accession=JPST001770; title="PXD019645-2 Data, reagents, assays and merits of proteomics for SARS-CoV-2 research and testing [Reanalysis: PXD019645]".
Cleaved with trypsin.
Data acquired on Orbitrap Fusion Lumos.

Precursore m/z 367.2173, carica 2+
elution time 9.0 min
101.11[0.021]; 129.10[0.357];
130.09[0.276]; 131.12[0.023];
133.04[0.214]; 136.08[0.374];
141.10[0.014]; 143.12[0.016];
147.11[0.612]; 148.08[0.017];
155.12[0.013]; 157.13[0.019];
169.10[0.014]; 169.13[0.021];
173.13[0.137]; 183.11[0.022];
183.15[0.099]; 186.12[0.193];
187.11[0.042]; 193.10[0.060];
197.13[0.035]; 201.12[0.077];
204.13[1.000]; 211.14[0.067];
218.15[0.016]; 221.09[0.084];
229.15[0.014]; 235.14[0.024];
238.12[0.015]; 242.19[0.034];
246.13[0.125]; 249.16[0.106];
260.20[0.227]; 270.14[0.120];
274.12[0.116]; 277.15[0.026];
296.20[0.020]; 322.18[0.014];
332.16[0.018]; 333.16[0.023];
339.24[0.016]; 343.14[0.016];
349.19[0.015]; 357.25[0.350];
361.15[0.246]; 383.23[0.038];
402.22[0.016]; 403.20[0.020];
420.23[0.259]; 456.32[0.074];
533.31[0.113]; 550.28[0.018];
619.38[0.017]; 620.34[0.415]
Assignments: 147.11 is y1 +K, 260.20 is y2 +L, 533.31 is y5 +MAA, 201.12 is b2 +SI, 332.16 is b3 +M, 403.20 is b4 +A, 129.10 is y1-H2O, 130.09 is y1-NH3, 242.19 is y2-H2O, 183.11 is b2-H2O, 173.13 is a2, 274.12 is int(MAA), 101.11 is K immonium
Possible sequences: {"SIMAALK": "75%", "IVTAMAK": "10%", "ISMAALK": "5%"}
Precursor neutral mass: 732.420 Da